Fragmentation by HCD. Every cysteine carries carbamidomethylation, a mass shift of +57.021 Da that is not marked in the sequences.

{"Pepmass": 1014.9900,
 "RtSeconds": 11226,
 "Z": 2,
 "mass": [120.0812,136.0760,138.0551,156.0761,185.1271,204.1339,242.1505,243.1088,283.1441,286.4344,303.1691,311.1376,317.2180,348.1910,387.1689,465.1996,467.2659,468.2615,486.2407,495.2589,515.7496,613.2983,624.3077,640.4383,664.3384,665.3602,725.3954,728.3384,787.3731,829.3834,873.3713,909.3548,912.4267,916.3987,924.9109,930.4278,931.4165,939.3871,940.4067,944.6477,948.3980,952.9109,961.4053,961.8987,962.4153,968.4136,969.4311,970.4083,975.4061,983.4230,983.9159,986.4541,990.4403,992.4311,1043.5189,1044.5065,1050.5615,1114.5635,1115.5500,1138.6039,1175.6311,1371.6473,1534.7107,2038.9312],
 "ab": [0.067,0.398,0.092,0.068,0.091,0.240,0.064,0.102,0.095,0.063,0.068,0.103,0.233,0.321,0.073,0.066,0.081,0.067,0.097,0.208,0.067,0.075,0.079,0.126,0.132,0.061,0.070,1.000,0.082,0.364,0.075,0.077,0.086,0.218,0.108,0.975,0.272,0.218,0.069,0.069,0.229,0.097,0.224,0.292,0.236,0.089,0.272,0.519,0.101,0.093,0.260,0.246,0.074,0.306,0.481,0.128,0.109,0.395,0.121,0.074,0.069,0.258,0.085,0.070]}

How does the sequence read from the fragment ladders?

For the precursor at m/z 1014.9900 in charge state 2+, the neutral mass is 2027.965 Da.

y series, C-terminal end first, starting from the mass of water plus a proton (19.018):
y1 156.0761: +137.0583 = H
y2 243.1088: +87.0327 = S
y(n) 728.3384: +485.2296 = an unread stretch
y(n) 829.3834: +101.0450 = T
y(n) 930.4278: +101.0444 = T
y(n) 1043.5189: +113.0911 = L/I
y(n) 1114.5635: +71.0446 = A
y(n) 1371.6473: +257.0838 = a gap consistent with C(+57.02) + P, or E + Q
y(n) 1534.7107: +163.0634 = Y
Mass difference, last y ion to MH+: 494.26 = an unread stretch

Reading the b ions from the N-terminus, with a proton (1.007) as the start:
b2 185.1271: +184.1198 = a gap consistent with A + L/I
b3 348.1910: +163.0639 = Y
b4 495.2589: +147.0679 = F
b6 787.3731: +292.1142 = a gap consistent with E + Y
b8 986.4541: +199.0810 = a gap consistent with A + Q

The complement of y 1371.6473 lies 129.04 from b 787.3731: E
The complement of y 1114.5635 lies 128.04 from b 787.3731: Q

Sequence with mass gaps: [184.1198 Da]YFYEQALTT[485.2296 Da]SH. Mass does not tell L from I, so L stands for either.

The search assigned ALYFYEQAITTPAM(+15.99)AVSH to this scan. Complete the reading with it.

AL accounts for the 184.1198 gap (calc. 184.121).
PAM(+15.99)AV accounts for the 485.2296 gap (calc. 485.231).
Its calculated mass is 2027.966 Da, and the precursor gives 2027.965.

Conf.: confident, 99%
Peak labels:
* 120.0812 = Imm-F
* 136.0760 = Imm-Y
* 156.0761 = y1
* 185.1271 = b2
* 243.1088 = y2
* 283.1441 = internal-YF-CO
* 311.1376 = internal-YF
* 348.1910 = b3
* 387.1689 = internal-PAM(+15.99)A
* 467.2659 = a4
* 495.2589 = b4
* 613.2983 = y12-NH3^2+
* 664.3384 = y7-CH4SO
* 728.3384 = y7
* 787.3731 = b6
* 829.3834 = y8
* 912.4267 = y9-H2O
* 930.4278 = y9
* 969.4311 = b8-NH3
* 986.4541 = b8
* 1043.5189 = y10
* 1050.5615 = y11-CH4SO
* 1114.5635 = y11
* 1371.6473 = y13
* 1534.7107 = y14